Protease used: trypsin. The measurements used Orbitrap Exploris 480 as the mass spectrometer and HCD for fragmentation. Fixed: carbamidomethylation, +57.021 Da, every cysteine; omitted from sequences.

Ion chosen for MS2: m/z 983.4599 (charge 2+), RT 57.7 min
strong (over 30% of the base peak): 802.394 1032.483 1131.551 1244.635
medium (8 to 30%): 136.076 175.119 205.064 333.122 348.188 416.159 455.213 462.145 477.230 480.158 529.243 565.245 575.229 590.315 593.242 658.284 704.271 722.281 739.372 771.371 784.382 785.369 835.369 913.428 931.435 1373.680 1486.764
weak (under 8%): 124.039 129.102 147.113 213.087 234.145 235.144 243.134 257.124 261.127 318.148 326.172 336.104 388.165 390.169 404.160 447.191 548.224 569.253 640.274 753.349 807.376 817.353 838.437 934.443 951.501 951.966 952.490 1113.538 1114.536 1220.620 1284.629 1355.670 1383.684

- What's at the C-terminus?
  Lysine [K].

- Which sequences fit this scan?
  SGMGM(+15.99)LEIVTEPDLENSK - 95%

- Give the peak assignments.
  129.102,y1-H2O
147.113,y1
205.064,internal GM(+15.99)
213.087,internal PD
234.145,y2
243.134,internal LE
261.127,internal M(+15.99)L
318.148,internal GM(+15.99)L
326.172,internal PDL
333.122,b4
336.104,internal MGM(+15.99)
348.188,y3
390.169,internal M(+15.99)LE
416.159,b5-CH4SO
447.191,internal GM(+15.99)LE
455.213,internal EPDL
462.145,b5-H2O
477.230,y4
480.158,b5
529.243,b6-CH4SO
565.245,a6
569.253,internal PDLEN
575.229,b6-H2O
590.315,y5
593.242,b6
658.284,b7-CH4SO
704.271,b7-H2O
722.281,b7
771.371,b8-CH4SO
784.382,y7-H2O
785.369,y7-NH3
802.394,y7
807.376,a8
817.353,b8-H2O
835.369,b8
913.428,y8-H2O
931.435,y8
934.443,b9
1032.483,y9
1113.538,y10-H2O
1114.536,y10-NH3
1131.551,y10
1244.635,y11
1355.670,y12-H2O
1373.680,y12
1486.764,y13

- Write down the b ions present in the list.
  b4, b5, b6, b7, b8 and b9.